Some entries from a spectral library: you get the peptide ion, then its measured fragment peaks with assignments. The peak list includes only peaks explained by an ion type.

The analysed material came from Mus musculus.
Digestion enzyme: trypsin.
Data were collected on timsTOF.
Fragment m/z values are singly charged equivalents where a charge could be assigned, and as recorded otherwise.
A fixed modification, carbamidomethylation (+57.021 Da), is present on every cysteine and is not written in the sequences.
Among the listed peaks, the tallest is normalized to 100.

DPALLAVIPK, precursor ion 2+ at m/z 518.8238
86.097 | 100 (immonium L/I)
72.082 | 28 (immonium V)
244.166 | 18 (y2)
284.124 | 12 (b3)
129.102 | 11 (y1-H2O)
84.081 | 10 (immonium K-NH3)
213.087 | 8 (b2)
147.113 | 8 (y1)
185.092 | 7 (a2)
640.438 | 5 (y6)
130.086 | 3 (y1-NH3)
284.195 | 3 (internal LAV)
226.154 | 3 (y2-H2O)
88.040 | 3 (a1)
397.282 | 3 (internal LLAV)
397.210 | 2 (b4)
753.528 | 2 (y7)
527.358 | 2 (y5)
357.250 | 2 (y3)
ID confidence: 99%

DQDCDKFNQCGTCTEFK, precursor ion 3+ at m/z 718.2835
842.371 | 100 (y7)
1002.402 | 76 (y8)
244.093 | 62 (b2)
294.181 | 61 (y2)
1909.751 | 50 (y15)
227.066 | 42 (b2-NH3)
684.302 | 31 (y5)
216.098 | 28 (a2)
524.272 | 25 (y4)
1244.500 | 24 (y10)
1794.724 | 24 (y14)
785.348 | 21 (y6)
226.083 | 19 (b2-H2O)
1892.727 | 19 (y15-NH3)
1113.432 | 18 (y9-NH3)
359.120 | 17 (b3)
342.094 | 16 (b3-NH3)
1391.574 | 15 (y11)
1023.385 | 14 (b8)
909.346 | 13 (b7)
276.064 | 11 (internal DC)
244.128 | 11 (internal DK)
405.213 | 10 (y3-H2O)
423.223 | 9 (y3)
1006.360 | 8 (b8-NH3)
1634.701 | 7 (y13)
276.170 | 7 (y2-H2O)
391.091 | 6 (internal DCD)
985.380 | 6 (y8-NH3)
760.337 | 5 (y12^2)
231.097 | 5 (internal TE)
243.109 | 5 (internal NQ)
881.346 | 5 (a7)
519.189 | 4 (internal DCDK)
824.367 | 4 (y7-H2O)
556.728 | 3 (y9-H2O^2)
ID confidence: 99%

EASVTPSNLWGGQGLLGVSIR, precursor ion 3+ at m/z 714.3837
531.325 | 100 (y5)
1056.617 | 96 (y11)
159.092 | 73 (immonium W)
644.409 | 69 (y6)
814.515 | 63 (y8)
201.123 | 38 (internal VT)
375.236 | 31 (y3)
470.224 | 30 (b5-H2O)
1242.699 | 30 (y12)
299.133 | 27 (internal PSN)
175.119 | 26 (y1)
412.216 | 24 (internal PSNL)
999.602 | 24 (y10)
270.108 | 20 (b3-H2O)
369.176 | 16 (b4-H2O)
474.304 | 13 (y4)
173.092 | 12 (a2)
228.135 | 12 (internal NL)
757.491 | 12 (y7)
186.088 | 11 (internal GQ)
173.129 | 11 (internal VT-CO)
598.295 | 10 (internal PSNLW)
183.077 | 10 (b2-H2O)
243.109 | 10 (internal GGQ)
288.119 | 10 (b3)
201.087 | 9 (b2)
187.108 | 9 (internal SV)
270.143 | 9 (internal SVT-H2O)
200.139 | 8 (internal NL-CO)
159.111 | 8 (internal SV-CO)
288.155 | 7 (internal SVT)
169.097 | 7 (internal SV-H2O)
199.181 | 7 (internal LL-CO)
281.124 | 7 (internal PSN-H2O)
185.092 | 6 (internal PS)
488.237 | 6 (b5)
942.571 | 6 (y9)
171.113 | 6 (internal GL)
183.113 | 6 (internal VT-H2O)
358.210 | 5 (y3-NH3)
158.092 | 4 (y1-NH3)
227.175 | 4 (internal LL)
786.365 | 4 (b8)
199.108 | 3 (internal TP)
ID confidence: 99%

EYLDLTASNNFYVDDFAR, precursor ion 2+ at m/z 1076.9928
1519.678 | 100 (y13)
1347.594 | 95 (y11)
1418.630 | 94 (y12)
265.118 | 51 (a2)
293.112 | 37 (b2)
885.407 | 37 (y7)
508.250 | 36 (y4)
393.224 | 34 (y3)
1260.562 | 31 (y10)
623.275 | 28 (y5)
722.344 | 27 (y6)
229.117 | 27 (internal LD)
175.118 | 26 (y1)
503.212 | 25 (b4-H2O)
1032.477 | 23 (y8)
521.223 | 21 (b4)
392.180 | 20 (internal YLD)
388.186 | 18 (b3-H2O)
1146.521 | 17 (y9)
201.123 | 16 (internal LD-CO)
1747.802 | 12 (y15)
1632.759 | 11 (y14)
275.102 | 11 (b2-H2O)
312.155 | 10 (internal DLT-H2O)
197.128 | 10 (internal LT-H2O)
215.138 | 9 (internal LT)
330.166 | 8 (internal DLT)
342.202 | 8 (internal LDL)
443.249 | 8 (internal LDLT)
1330.571 | 8 (y11-NH3)
717.340 | 7 (b6-H2O)
1401.612 | 7 (y12-NH3)
406.197 | 7 (b3)
246.156 | 7 (y2)
735.354 | 5 (b6)
173.091 | 5 (internal TA)
159.077 | 3 (internal AS)
788.387 | 3 (b7-H2O)
187.144 | 3 (internal LT-CO)
505.268 | 2 (internal YLDL)
1243.541 | 2 (y10-NH3)
ID confidence: 99%